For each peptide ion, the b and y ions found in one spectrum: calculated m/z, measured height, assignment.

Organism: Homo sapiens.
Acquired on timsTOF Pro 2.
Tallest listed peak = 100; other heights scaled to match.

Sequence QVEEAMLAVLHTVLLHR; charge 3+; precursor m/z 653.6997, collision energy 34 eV
(438.264,60) y7²⁺
(538.346,57) y4
(544.340,91) y9²⁺
(579.859,50) y10²⁺
(611.318,7) b11²⁺
(636.401,74) y11²⁺
(637.414,57) y5
(701.921,57) y12²⁺
(737.440,66) y13²⁺
(738.462,68) y6
(801.961,79) y14²⁺
(866.482,100) y15²⁺
(875.521,65) y7
(988.605,43) y8
(1158.711,56) y10

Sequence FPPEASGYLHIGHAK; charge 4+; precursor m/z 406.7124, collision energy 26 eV
(331.690,21) y6²⁺
(342.181,37) b3
(355.209,70) y3
(412.230,33) y4
(471.224,42) b4
(498.275,40) y9²⁺
(525.314,39) y5
(541.791,100) y10²⁺
(542.261,45) b5
(577.309,47) y11²⁺
(662.373,31) y6
(686.314,49) b7
(775.457,40) y7
(938.521,22) y8
(995.542,21) y9
(1082.574,46) y10

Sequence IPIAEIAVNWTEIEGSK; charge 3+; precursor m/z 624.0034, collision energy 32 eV
(291.166,32) y3
(395.265,21) b4
(420.209,18) y4
(524.308,58) b5
(533.293,47) y5
(581.791,42) y10²⁺
(637.392,17) b6
(662.336,25) y6
(708.429,65) b7
(738.372,3) y13²⁺
(763.383,100) y7
(807.497,42) b8
(878.959,24) y16²⁺
(921.540,26) b9
(949.463,27) y8
(1063.505,32) y9
(1107.620,12) b10